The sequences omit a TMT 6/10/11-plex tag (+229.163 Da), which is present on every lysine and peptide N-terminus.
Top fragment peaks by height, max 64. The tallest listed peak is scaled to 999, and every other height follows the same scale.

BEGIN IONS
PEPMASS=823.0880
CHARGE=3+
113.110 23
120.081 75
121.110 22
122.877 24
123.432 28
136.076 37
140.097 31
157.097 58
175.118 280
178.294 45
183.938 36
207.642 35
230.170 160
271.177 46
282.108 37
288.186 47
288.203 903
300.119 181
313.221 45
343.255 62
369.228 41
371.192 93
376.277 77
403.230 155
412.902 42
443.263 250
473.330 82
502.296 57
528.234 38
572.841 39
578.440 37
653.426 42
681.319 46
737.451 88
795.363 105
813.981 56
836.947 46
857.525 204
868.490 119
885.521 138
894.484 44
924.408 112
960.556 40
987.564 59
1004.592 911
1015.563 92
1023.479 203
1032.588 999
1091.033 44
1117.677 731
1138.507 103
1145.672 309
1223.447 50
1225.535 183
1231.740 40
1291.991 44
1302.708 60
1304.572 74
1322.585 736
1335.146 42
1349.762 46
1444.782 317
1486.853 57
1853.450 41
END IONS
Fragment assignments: 175.12: y1 +R, 288.20: y2 +I, 403.23: y3 +D, 681.32: y5 +YD, 795.36: y6 +N, 924.41: y7 +E, 1023.48: y8 +V, 1138.51: y9 +D, 1225.54: y10 +S, 1322.59: y11 +P, 1091.03: y18 2+, 653.43: b4, 885.52: b6 +TM, 443.26: b6 2+, 1032.59: b7 +F, 1145.67: b8 +I, 1444.78: b11 +PSD, 836.95: b13 2+ +VE, 271.18: y2-NH3, 1304.57: y11-H2O, 737.45: b5-NH3, 369.23: b5-NH3 2+, 868.49: b6-NH3, 1015.56: b7-NH3, 857.53: a6, 1004.59: a7, 1117.68: a8, 282.11: internal-PSD-H2O, 300.12: internal-PSD, 528.23: internal-PSDVE, 120.08: immonium F, 136.08: immonium Y, 230.17: cleaved tag
Hits:
1) GRPITMFIPSDVENYDDIR (0.99)
Chemical formula: C106[13C]4H172N27[15N]O34S | Explained intensity: 84% | Bonds covered: 14 of 18 | From protein: Echinoderm microtubule-associated protein-like 4 (EML4, A0A8C0TUU9) | Protein positions: 258-276 | Taxon: Canis lupus | Observed mass: 2466.242 Da | Residues the ladder does not order: R2-I4, T5-M6, Y15-D16

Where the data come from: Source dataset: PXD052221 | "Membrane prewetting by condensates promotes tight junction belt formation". Sample: Canis lupus familiaris. Conditions of this sample: strain: MDCK-II. The digest was prepared with trypsin. The peptides were measured on Orbitrap Fusion Lumos.